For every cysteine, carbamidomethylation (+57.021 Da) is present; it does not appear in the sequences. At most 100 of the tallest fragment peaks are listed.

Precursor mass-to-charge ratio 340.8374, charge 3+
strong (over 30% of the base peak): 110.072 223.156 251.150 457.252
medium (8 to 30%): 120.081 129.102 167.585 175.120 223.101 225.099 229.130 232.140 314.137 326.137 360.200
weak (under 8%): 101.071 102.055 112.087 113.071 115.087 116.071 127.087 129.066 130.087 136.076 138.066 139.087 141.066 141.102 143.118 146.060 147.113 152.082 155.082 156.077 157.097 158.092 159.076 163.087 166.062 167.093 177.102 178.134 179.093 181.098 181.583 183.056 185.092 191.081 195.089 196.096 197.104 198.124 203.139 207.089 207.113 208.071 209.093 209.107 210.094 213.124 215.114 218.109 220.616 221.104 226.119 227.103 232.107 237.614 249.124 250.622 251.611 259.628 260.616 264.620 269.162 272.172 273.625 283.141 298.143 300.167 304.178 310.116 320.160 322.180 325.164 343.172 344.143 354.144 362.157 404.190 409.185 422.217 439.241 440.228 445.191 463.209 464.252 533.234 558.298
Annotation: 175.120 [y1 +R]; 232.140 [y2 +G]; 360.200 [y3 +Q]; 457.252 [y4 +P]; 229.130 [y4^2]; 558.298 [y5 +T]; 225.099 [b2 +HS]; 362.157 [b3 +H]; 181.583 [b3^2]; 463.209 [b4 +T]; 232.107 [b4^2]; 158.092 [y1-NH3]; 215.114 [y2-NH3]; 343.172 [y3-NH3]; 439.241 [y4-H2O]; 440.228 [y4-NH3]; 220.616 [y4-NH3^2]; 207.089 [b2-H2O]; 344.143 [b3-H2O]; 445.191 [b4-H2O]; 223.101 [b4-H2O^2]; 273.625 [b5-H2O^2]; 197.104 [a2]; 198.124 [int. PQ-CO]; 226.119 [int. PQ]; 283.141 [int. PQG]; 101.071 [imm Q]; 110.072 [imm H]; 112.087 [imm R-NH3]
Leading candidate: HSHTTPQGR (99%)
Mods: none
Chemical formula: C41H65N17O14
Intensity explained: 48%
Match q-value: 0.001
Source protein: Filaggrin (FLG, P20930)
Neutral mass: 1019.490 Da
Specificity: one end was not made by the enzyme

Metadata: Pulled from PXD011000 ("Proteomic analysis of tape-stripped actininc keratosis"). This one is from Homo sapiens. Sample details: material: skin stratum corneum (tape strip); clinical group: actinic keratosis lesion. The sample was digested using trypsin. Tandem mass spectra were obtained on Q Exactive by means of HCD fragmentation.